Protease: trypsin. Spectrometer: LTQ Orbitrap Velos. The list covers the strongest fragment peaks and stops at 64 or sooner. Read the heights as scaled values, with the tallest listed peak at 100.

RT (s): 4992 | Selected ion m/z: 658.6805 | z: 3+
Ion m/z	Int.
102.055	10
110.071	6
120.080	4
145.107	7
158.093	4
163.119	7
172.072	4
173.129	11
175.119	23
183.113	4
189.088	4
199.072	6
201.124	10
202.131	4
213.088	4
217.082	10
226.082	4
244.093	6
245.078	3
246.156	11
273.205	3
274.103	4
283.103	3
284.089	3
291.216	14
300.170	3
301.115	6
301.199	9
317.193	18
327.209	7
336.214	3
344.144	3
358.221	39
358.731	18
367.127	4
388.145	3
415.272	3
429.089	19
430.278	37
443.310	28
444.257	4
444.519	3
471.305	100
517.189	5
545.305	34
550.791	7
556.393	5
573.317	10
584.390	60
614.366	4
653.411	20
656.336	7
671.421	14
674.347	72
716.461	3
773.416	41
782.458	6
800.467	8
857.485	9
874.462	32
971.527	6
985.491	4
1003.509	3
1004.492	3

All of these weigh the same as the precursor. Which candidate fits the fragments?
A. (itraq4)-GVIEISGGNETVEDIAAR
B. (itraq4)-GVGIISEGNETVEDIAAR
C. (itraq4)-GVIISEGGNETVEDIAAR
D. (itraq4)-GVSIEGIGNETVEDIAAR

B, (itraq4)-GVGIISEGNETVEDIAAR. b and y ion matches: 14 for A, 18 for B, 14 for C and 14 for D.

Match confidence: 0.99
Annotation: 102.055 [imm(E)], 158.093 [y1-NH3], 172.072 [internal GN], 173.129 [internal IS-CO], 175.119 [y1], 183.113 [internal IS-H2O], 189.088 [internal SE-CO], 199.072 [internal SE-H2O], 201.124 [internal IS], 202.131 [b1], 217.082 [internal SE], 226.082 [internal NE-H2O], 244.093 [internal NE], 245.078 [internal ED], 246.156 [y2], 273.205 [a2], 274.103 [internal SEG], 283.103 [internal EGN-H2O], 300.170 [y3-NH3], 301.115 [internal EGN], 301.199 [b2], 317.193 [y3], 344.144 [internal VED], 358.221 [b3], 388.145 [internal SEGN], 430.278 [y4], 443.310 [a4], 471.305 [b4], 545.305 [y5], 556.393 [a5], 584.390 [b5], 653.411 [b6-H2O], 656.336 [y6-H2O], 671.421 [b6], 674.347 [y6], 773.416 [y7], 782.458 [b7-H2O], 800.467 [b7], 857.485 [b8], 874.462 [y8], 971.527 [b9], 985.491 [y9-H2O], 1003.509 [y9]